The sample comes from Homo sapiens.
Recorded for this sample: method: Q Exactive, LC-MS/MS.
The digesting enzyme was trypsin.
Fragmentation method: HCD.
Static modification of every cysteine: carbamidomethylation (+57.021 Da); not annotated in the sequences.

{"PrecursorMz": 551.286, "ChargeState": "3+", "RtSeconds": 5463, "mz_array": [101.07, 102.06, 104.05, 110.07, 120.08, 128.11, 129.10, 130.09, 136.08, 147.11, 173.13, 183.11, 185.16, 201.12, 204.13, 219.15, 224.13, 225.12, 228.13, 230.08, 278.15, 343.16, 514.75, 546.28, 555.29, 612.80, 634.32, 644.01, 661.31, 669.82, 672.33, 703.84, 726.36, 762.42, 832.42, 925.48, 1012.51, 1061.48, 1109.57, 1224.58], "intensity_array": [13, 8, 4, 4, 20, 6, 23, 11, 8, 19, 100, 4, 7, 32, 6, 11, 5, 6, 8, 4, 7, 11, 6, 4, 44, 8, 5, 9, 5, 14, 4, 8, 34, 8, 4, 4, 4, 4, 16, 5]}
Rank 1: TVINDPSYKENIMK (prob. 0.99)
Formula: C72H118N18O24S
Calculated monoisotopic mass: 1650.8287 Da
Intensity explained: 78%
Protein match: UDP-glucuronosyltransferase 2B10 (UGT2B10, P36537)
Protein positions: 430-443
Taxon: Homo sapiens
Ions assigned: 173.13 a2, 555.29 y9^2, 726.36 y12^2, 201.12 b2, 129.10 y1-H2O, 147.11 y1, 1109.57 y9, 669.82 y11^2, 130.09 y1-NH3, 343.16 int. IND, 228.13 int. IN, 612.80 y10^2, 136.08 Y immonium, 102.06 E immonium, 762.42 y6, 278.15 y2, 634.32 y5, 1224.58 y10, 661.31 y11-NH3^2, 925.48 y7, 230.08 int. ND, 104.05 M immonium, 1012.51 y8, 183.11 b2-H2O, 546.28 y9-H2O^2